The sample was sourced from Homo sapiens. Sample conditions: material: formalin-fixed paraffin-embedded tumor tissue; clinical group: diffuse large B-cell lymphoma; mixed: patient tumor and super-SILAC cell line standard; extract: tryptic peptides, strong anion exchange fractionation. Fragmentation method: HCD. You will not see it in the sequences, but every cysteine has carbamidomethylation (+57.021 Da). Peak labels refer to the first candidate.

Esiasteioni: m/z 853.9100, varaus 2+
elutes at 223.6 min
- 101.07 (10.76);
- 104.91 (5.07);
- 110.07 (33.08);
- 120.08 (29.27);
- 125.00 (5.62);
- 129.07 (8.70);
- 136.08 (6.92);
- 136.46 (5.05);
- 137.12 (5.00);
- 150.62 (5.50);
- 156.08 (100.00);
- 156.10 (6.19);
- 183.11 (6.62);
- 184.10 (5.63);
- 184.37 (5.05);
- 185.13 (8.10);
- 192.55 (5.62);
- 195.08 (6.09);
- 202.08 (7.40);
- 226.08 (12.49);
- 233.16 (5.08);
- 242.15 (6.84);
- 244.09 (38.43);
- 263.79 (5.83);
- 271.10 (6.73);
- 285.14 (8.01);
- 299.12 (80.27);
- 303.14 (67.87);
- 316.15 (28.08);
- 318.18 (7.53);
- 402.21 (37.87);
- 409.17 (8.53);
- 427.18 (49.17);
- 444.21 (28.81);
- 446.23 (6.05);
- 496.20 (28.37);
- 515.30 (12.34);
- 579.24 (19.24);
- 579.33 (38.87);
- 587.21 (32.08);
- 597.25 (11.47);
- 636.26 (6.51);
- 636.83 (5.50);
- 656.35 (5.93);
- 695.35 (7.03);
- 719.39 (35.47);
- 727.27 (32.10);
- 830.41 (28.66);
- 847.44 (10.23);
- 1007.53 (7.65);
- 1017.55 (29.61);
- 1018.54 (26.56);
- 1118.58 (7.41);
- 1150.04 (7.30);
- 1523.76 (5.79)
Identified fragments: 156.08 -> y1 +H, 303.14 -> y2 +F, 402.21 -> y3 +V, 515.30 -> y4 +L, 719.39 -> y6 +GF, 847.44 -> y7 +Q, 1017.55 -> y9 +GL, 185.13 -> b2 +LA, 285.14 -> y2-18, 830.41 -> y7-17, 318.18 -> int GFL, 101.07 -> Q immonium, 110.07 -> H immonium, 120.08 -> F immonium
Match: LADQ[+0.9840]CTGLQGFLVFH
Match confidence: leaning, 70%
Runners-up: LADQCTGLQGFLVFH via the M+1 peak, doubtful, 20%
Neutral mass: 1705.805 Da